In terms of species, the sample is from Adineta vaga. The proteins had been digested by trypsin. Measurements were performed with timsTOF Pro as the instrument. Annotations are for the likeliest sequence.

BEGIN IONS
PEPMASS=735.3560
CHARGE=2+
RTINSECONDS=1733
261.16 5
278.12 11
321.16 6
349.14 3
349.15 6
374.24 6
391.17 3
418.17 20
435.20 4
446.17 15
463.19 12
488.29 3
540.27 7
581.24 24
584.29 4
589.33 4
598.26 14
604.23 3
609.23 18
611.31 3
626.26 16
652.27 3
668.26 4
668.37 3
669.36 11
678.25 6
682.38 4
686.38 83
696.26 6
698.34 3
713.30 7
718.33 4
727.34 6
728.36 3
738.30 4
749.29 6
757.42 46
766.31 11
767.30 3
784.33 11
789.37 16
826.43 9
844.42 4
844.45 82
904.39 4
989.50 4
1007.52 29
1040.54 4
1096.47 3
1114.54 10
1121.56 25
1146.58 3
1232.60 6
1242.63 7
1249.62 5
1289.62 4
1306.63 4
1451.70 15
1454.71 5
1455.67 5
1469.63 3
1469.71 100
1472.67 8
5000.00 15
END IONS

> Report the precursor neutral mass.
1468.697 Da [(m/z − 1.00728) × 2].

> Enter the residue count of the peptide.
It has 14 residues.

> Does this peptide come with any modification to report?
Negative.

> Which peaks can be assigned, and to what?
1469.71: precursor
844.45: y8
1007.52: y9
1121.56: y10
609.23: b6-NH3
626.26: b6
446.17: b5-NH3
598.26: a6
463.19: b5
278.12: b3
826.43: y8-H2O
321.16: a4
1232.60: y12-NH3
349.15: b4
1249.62: y12
261.16: y2
435.20: a5
989.50: y9-H2O
1289.62: y13-NH3
1306.63: y13

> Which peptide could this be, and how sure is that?
- YGGANYTAPTNVNK, very strong, 99%